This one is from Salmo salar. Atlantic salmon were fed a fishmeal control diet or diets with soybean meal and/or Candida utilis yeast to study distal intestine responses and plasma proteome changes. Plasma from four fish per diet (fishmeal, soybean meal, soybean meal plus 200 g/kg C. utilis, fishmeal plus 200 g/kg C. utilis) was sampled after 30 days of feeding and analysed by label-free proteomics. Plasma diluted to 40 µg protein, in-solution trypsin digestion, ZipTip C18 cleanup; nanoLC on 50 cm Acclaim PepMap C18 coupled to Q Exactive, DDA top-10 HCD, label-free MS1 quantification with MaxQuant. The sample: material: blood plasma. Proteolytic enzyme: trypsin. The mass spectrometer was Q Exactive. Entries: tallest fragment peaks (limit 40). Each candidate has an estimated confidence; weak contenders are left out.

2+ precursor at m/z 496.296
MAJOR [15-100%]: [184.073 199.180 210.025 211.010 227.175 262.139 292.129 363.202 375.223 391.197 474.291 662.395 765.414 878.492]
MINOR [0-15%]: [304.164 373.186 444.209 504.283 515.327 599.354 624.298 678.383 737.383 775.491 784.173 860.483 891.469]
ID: LLSGFVLDK
Chance of being right: 99%
Molecular formula: C47H78N10O13
Theoretical neutral mass: 990.5750 Da
Share of listed intensity explained: 67%
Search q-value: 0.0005
Observed mass: 990.577 Da
Peak assignments: a2 (199.18) | b2 (227.18) | y2 (262.14) | internal SGF (292.13) | internal GFV (304.16) | y3 (375.22) | internal SGFV (391.20) | y4 (474.29) | b6-H2O (599.35) | y6 (678.38) | y7 (765.41) | y8-H2O (860.48) | y8 (878.49)